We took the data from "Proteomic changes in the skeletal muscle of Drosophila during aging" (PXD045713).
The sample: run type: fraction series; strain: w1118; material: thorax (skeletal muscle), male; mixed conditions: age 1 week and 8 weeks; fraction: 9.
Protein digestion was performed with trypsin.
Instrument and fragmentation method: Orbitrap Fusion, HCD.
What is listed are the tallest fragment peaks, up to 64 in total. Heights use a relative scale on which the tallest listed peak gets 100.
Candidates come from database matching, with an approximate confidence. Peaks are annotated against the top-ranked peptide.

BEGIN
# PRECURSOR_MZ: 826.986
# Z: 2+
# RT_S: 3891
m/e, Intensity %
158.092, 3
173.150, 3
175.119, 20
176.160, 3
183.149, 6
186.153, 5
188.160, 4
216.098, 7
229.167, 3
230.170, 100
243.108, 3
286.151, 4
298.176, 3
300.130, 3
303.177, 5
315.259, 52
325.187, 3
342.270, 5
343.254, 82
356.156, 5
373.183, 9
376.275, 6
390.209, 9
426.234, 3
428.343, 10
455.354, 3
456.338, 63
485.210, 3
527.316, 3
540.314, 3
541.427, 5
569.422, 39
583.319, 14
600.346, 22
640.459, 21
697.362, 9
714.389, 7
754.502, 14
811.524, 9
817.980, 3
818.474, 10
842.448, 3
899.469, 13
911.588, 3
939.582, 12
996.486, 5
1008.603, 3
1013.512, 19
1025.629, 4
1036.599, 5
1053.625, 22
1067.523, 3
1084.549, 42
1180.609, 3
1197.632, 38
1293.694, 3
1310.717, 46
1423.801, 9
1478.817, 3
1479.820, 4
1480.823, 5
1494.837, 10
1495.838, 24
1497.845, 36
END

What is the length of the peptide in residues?
Length: 13 residues.

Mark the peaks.
y1 at 175.119, y2 at 303.177, y3 at 390.209, y5 at 600.346, y6 at 714.389, y7 at 842.448, y8 at 899.469, y9 at 1013.512, y10 at 1084.549, y11 at 1197.632, y12 at 1310.717, b1 at 343.254, b2 at 456.338, b3 at 569.422, b4 at 640.459, b5 at 754.502, b6 at 811.524, b7 at 939.582, b8 at 1053.625, y1-17 at 158.092, y2-17 at 286.151, y3-17 at 373.183, y5-17 at 583.319, y6-17 at 697.362, y9-17 at 996.486, y10-17 at 1067.523, y11-17 at 1180.609, y12-17 at 1293.694, b8-17 at 1036.599, a1 at 315.259, a2 at 428.343, a3 at 541.427, a7 at 911.588, a8 at 1025.629, precursor-18^2 at 817.980, precursor-17^2 at 818.474, internal SQ at 216.098, internal QN at 243.108, internal PIS at 298.176, internal NGQ at 300.130, internal NPI at 325.187, internal PISQ at 426.234, whole tag at 230.170

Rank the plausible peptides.
[+229.1629]-IIIANGQNPISQR
Est. probability: 0.99

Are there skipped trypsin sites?
There are none.